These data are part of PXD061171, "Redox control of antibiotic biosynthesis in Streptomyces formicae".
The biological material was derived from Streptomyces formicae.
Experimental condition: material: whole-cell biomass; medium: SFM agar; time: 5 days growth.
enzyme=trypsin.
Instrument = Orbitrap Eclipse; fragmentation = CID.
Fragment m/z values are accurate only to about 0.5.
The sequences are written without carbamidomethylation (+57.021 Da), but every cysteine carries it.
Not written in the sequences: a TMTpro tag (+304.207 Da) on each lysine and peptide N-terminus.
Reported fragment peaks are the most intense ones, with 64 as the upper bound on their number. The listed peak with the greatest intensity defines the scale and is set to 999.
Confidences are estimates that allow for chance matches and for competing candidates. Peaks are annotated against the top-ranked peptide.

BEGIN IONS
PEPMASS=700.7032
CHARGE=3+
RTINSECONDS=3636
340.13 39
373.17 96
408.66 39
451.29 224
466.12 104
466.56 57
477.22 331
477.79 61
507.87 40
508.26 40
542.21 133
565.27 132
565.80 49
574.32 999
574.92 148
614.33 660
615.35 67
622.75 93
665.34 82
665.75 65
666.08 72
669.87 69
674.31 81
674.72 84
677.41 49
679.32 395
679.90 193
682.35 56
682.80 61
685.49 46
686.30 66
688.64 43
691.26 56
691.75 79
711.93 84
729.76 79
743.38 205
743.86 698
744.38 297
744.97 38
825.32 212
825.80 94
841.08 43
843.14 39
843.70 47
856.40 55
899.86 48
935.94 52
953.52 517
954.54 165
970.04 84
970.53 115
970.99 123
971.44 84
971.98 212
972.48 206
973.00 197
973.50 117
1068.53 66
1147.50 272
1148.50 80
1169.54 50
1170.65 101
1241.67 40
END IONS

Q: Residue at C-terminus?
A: Lysine [K].

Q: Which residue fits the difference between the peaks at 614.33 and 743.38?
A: A residue mass of 129.04, that of glutamate (E), matches the observed gap of 129.05.

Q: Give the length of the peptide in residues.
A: It contains 13 residues.

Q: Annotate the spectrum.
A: 451.29 (y1), 614.33 (y2), 743.38 (y3), 856.40 (y4), 953.52 (y5), 477.22 (y5++), 1068.53 (y6), 1169.54 (y7), 373.17 (b4++), 408.66 (b5++), 466.12 (b6++), 1147.50 (b8), 574.32 (b8++), 622.75 (b9++), 679.32 (b10++), 743.86 (b11++), 825.32 (b12++), 507.87 (b7-H2O++), 565.27 (b8-H2O++), 615.35 (y2 M+1), 954.54 (y5 M+1), 1148.50 (b8 M+1)

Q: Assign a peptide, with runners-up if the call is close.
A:
#1 GHVM(ox)ADTDPLEYK | 0.99

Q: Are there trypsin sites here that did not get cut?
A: None were missed.

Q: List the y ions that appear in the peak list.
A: y1, y2, y3, y4, y5, y6 and y7.

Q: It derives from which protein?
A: Multifunctional 2-oxoglutarate metabolism enzyme (KY5_5413c, A0A291QFE9), residues 426 to 438.